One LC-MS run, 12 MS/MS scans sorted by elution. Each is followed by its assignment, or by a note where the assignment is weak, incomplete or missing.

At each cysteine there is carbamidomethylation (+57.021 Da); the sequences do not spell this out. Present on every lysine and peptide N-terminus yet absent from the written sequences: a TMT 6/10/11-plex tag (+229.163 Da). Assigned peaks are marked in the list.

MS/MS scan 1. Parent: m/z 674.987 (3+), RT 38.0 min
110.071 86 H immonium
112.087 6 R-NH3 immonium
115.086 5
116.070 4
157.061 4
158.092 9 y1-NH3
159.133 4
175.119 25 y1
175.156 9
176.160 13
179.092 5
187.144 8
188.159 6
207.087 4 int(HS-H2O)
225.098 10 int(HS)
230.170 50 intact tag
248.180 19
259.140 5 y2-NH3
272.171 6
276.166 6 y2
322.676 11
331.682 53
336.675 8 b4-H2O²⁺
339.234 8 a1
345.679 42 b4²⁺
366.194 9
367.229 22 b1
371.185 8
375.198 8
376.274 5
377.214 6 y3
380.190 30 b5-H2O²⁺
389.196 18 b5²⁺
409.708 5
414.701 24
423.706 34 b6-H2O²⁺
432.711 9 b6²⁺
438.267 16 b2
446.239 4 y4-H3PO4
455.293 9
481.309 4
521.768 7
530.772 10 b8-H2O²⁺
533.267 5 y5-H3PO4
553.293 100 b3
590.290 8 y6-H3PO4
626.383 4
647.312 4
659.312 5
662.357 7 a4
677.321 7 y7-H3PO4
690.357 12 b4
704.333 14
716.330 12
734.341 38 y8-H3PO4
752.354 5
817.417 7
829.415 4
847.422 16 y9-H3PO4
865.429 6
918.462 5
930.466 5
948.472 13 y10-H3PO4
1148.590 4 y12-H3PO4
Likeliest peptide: HADHSSLTLGSGSS[Phospho]TTR (more likely than not, 70%); or HADHSSLTLGSGS[Phospho]STTR (less likely, 20%); or HADHSSLTLGSGSST[Phospho]TR (less likely, 5%)
These differ only in where the modification sits.

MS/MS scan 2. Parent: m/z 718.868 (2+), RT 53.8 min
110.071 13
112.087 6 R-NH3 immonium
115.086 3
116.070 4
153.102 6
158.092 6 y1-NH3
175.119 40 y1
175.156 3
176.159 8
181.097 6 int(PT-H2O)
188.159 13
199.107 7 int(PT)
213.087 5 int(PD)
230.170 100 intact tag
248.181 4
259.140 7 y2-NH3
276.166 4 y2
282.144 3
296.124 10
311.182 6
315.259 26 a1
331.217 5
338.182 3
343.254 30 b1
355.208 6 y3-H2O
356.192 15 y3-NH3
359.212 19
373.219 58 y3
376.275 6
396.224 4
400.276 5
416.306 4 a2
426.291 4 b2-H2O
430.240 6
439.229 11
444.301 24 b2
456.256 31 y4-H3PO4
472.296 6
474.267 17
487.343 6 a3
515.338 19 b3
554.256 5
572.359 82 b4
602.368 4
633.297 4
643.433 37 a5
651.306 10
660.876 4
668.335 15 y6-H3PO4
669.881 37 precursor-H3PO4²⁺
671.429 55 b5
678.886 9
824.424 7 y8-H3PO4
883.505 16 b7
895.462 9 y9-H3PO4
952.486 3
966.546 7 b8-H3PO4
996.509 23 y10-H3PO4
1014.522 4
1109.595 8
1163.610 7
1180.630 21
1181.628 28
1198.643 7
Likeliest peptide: LTAGVPDT[Phospho]PTR (almost certain, 99%)
Calculated monoisotopic mass: 1435.7275 Da
Explained intensity: 72%

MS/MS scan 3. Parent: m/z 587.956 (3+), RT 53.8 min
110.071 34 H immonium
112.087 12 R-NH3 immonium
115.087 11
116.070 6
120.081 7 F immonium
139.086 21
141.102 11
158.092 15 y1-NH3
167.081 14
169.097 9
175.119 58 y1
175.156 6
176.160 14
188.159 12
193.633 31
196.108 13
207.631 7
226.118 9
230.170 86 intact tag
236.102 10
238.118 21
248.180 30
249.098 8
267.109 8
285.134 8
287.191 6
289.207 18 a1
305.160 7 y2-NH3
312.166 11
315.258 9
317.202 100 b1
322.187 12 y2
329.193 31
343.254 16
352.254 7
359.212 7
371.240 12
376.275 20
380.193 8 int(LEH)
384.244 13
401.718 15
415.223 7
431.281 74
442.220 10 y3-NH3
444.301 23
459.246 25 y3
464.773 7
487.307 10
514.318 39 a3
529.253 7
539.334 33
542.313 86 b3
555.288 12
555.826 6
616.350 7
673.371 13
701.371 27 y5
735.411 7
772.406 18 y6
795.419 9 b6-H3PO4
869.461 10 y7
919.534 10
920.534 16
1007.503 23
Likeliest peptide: SPQPSS[Phospho]PALEHFR (more likely than not, 80%); or SPQPS[Phospho]SPALEHFR (less likely, 20%)
These differ only in where the modification sits.

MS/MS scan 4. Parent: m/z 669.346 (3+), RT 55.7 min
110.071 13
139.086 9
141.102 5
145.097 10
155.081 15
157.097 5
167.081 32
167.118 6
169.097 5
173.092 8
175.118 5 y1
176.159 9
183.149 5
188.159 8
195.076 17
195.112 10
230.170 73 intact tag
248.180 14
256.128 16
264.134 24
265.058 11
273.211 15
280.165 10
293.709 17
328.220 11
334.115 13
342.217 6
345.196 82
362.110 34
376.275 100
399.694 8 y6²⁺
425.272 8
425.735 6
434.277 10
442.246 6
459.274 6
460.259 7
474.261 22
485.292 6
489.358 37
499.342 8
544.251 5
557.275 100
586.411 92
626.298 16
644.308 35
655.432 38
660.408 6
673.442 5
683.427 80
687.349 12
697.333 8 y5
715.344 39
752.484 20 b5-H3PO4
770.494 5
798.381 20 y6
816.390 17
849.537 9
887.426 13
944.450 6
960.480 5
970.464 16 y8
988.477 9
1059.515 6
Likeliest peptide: NILS[Phospho]LSVTATLT[Phospho]IDR (less likely, 30%); or NILSLS[Phospho]VTATLT[Phospho]IDR (less likely, 15%)
These differ only in where the modification sits.

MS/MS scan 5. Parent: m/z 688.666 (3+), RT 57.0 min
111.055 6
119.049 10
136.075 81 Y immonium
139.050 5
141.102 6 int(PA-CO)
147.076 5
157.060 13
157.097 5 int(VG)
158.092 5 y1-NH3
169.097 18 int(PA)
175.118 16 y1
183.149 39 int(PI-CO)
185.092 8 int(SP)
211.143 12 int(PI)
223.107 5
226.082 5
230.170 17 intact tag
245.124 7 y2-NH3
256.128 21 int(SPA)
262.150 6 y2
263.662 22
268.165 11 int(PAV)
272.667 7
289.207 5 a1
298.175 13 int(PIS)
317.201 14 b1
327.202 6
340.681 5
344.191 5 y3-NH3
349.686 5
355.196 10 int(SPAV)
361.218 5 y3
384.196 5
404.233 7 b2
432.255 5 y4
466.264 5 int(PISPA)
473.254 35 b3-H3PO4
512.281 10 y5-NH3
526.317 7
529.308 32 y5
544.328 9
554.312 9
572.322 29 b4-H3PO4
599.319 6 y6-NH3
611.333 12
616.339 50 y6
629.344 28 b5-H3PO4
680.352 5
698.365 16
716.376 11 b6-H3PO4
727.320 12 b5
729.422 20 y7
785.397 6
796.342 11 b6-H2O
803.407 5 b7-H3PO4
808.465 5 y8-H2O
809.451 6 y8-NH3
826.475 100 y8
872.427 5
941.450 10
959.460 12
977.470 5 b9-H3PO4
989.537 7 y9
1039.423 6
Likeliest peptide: SSS[Phospho]VGSSSSYPISPAVSR (highly likely, 95%)
Calculated monoisotopic mass: 2062.9775 Da
Explained intensity: 78%

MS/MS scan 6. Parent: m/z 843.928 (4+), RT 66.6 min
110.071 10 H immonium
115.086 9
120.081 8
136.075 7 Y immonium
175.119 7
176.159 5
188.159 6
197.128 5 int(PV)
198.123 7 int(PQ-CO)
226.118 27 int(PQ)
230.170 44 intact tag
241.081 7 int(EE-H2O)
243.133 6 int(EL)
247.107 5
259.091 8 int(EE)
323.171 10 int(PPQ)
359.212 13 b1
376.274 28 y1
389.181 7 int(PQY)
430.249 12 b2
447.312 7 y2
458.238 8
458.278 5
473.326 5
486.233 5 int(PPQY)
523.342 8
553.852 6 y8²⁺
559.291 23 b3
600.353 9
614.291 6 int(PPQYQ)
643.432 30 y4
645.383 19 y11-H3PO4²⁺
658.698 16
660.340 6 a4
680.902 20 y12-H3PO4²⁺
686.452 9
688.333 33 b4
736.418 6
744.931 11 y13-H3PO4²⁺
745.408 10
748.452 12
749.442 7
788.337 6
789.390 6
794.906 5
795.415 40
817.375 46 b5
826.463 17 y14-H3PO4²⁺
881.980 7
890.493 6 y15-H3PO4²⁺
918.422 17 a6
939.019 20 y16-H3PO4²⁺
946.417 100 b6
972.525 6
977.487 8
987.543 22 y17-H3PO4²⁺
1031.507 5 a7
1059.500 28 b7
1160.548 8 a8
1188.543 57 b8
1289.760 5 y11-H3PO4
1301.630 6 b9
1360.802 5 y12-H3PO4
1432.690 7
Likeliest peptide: EAEEEELEIPPQYQAGGS[Phospho]GIHRPVAK (almost certain, 99%)
Calculated monoisotopic mass: 3371.6804 Da
Explained intensity: 76%

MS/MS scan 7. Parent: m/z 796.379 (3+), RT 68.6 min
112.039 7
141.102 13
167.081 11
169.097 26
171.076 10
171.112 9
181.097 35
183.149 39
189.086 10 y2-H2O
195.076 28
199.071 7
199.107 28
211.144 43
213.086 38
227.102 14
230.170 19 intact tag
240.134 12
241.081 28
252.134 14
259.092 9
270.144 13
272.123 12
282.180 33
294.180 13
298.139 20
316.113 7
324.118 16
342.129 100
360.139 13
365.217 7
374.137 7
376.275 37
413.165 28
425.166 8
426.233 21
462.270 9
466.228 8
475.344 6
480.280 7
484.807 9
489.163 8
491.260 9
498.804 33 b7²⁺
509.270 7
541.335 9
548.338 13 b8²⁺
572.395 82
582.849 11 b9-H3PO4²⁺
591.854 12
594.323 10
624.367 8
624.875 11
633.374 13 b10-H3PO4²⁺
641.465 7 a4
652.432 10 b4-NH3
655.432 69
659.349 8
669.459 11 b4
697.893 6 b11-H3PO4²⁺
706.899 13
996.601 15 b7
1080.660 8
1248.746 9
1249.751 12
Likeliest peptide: RLAVPTEVS[Phospho]TEVPEM[Oxidation]DTST (less likely, 30%); or RLAVPTEVST[Phospho]EVPEM[Oxidation]DTST (less likely, 20%); or RLAVPTEVSTEVPEM[Oxidation]DT[Phospho]ST (less likely, 20%); or RLAVPTEVSTEVPEM[Oxidation]DTS[Phospho]T (less likely, 15%)
These differ only in where the modification sits.

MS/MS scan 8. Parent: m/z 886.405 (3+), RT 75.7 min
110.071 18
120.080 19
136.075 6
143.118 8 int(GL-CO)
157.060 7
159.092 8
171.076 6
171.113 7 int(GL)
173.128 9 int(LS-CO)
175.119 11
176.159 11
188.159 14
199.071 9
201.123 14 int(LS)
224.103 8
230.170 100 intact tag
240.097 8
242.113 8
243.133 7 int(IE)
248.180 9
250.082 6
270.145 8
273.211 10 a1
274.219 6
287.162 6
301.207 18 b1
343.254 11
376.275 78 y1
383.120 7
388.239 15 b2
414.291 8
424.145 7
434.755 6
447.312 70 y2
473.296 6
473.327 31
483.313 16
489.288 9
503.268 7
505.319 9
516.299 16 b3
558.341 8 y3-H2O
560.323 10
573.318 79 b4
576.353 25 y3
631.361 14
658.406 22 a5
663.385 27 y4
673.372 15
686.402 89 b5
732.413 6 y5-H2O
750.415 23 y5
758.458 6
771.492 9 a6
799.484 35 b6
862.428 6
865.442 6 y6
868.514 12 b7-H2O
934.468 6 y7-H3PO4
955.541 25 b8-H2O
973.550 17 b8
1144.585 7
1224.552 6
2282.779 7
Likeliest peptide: ASQGLLSSIENS[Phospho]ES[Phospho]DSSEAK (more likely than not, 70%); or ASQGLLS[Phospho]SIENSES[Phospho]DSSEAK (less likely, 20%); or ASQGLLS[Phospho]SIENS[Phospho]ESDSSEAK (less likely, 5%)
These differ only in where the modification sits.

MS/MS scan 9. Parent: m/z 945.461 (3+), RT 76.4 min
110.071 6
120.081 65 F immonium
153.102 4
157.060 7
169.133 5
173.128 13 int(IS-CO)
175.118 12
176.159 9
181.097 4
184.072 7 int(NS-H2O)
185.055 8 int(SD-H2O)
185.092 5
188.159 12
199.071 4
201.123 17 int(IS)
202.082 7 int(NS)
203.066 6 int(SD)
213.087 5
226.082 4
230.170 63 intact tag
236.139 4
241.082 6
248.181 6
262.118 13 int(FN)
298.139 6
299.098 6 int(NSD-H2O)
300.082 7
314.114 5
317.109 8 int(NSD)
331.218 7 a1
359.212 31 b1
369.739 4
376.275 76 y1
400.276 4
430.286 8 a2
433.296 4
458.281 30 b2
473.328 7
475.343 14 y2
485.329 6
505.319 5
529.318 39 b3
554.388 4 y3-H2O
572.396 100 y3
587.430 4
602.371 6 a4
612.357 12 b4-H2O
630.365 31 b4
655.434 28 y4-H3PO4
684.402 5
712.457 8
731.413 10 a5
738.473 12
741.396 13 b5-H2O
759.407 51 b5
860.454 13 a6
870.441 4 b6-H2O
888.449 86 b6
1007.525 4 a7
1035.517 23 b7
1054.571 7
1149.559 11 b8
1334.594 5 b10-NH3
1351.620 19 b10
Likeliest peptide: EVATEEFNSDISLSDNTT[Phospho]PVK (highly likely, 95%)
Calculated monoisotopic mass: 2833.3676 Da
Explained intensity: 83%

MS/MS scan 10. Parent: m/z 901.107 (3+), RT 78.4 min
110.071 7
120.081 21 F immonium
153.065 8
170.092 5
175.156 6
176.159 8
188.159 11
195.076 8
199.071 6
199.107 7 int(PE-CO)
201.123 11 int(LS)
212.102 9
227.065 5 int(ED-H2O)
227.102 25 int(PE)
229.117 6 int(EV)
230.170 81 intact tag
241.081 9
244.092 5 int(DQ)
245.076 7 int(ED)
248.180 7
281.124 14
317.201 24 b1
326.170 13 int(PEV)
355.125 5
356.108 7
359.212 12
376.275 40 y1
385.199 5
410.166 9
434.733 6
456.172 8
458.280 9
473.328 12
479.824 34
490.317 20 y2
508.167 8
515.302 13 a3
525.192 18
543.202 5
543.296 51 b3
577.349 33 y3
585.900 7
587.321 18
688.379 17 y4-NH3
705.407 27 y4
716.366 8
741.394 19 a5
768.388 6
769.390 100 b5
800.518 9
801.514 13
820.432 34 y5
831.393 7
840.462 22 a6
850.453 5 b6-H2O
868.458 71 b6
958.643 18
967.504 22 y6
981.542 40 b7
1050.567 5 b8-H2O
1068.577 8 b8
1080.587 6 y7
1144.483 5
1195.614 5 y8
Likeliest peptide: SPEPEVLST[Phospho]QEDLFDQSNK (highly likely, 90%); or SPEPEVLS[Phospho]TQEDLFDQSNK (less likely, 10%)
These differ only in where the modification sits.
Calculated monoisotopic mass: 2700.2937 Da
Explained intensity: 69%

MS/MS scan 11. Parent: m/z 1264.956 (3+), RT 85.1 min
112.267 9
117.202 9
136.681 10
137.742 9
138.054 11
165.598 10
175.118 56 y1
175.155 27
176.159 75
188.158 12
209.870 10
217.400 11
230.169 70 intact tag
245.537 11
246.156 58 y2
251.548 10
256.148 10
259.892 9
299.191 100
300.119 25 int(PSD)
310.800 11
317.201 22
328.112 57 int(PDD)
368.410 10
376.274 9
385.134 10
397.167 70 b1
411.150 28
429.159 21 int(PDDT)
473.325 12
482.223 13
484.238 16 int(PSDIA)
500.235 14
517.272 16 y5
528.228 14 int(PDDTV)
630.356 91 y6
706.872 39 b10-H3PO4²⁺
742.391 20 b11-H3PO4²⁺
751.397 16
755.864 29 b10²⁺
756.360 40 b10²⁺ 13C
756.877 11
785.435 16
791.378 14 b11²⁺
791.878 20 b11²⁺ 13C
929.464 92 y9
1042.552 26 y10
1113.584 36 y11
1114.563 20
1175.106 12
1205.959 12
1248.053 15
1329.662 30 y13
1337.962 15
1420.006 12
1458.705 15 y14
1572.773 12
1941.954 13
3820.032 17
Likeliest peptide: S[Phospho]PGKAEAESDALPDDTVIESEALPSDIAAEAR (highly likely, 85%); or SPGKAEAES[Phospho]DALPDDTVIESEALPSDIAAEAR (less likely, 5%)
These differ only in where the modification sits.
Calculated monoisotopic mass: 3791.8396 Da
Explained intensity: 58%

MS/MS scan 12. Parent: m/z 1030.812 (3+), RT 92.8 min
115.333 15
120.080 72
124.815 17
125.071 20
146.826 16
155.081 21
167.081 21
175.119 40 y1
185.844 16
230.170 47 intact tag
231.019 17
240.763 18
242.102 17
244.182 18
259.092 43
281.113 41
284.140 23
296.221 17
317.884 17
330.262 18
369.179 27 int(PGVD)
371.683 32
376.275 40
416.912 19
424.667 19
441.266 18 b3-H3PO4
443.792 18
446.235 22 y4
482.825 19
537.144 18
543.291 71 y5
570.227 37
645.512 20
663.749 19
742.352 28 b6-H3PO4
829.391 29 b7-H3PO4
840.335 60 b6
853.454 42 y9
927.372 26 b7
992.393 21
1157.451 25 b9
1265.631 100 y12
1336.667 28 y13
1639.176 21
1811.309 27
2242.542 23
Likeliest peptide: AAS[Phospho]GEDSTEEALAAAAAPWEGGPVPGVDR (highly likely, 90%)
Calculated monoisotopic mass: 3089.4182 Da
Explained intensity: 42%

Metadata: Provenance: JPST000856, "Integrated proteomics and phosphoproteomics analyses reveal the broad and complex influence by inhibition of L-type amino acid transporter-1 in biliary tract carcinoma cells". The biological material was derived from Homo sapiens. Experimental condition: strain: KKU-100; material: biliary tract cancer cells; extract: IMAC phosphopeptide enrichment. The protease used was trypsin. The measurements were made on Q Exactive.